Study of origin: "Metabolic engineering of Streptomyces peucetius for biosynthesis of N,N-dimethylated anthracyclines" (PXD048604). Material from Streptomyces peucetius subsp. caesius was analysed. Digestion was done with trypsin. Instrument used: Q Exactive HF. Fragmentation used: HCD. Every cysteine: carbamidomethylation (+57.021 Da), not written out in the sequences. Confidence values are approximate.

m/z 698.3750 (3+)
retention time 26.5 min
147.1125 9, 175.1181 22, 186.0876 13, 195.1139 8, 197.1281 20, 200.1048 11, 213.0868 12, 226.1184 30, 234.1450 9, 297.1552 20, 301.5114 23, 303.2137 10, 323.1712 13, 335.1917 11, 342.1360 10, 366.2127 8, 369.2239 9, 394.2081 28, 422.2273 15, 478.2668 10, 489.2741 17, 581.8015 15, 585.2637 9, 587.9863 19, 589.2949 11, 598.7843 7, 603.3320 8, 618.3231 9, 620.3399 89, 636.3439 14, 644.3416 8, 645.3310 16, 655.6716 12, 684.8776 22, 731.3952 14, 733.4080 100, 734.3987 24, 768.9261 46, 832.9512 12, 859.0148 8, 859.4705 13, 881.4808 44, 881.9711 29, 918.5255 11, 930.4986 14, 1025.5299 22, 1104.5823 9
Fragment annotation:
175.1181,y1
369.2239,y3
918.5255,y8
636.3439,y11++
684.8776,y12++
733.4080,y13++
768.9261,y14++
832.9512,y15++
881.4808,y16++
587.9863,y16+++
620.3399,y17+++
297.1552,PQA internal
323.1712,PPQ internal
394.2081,APPQ internal
645.3310,PPPQQP internal
Best match: YAPPQAPPPQQPPAQRPPR (confidence 99%)
Intensity explained: 52% | Backbone bonds with an ion: 10 of 18 | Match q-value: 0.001 | Order not fixed by the main ion series: Y1-A2, P9-Q11, P12-R16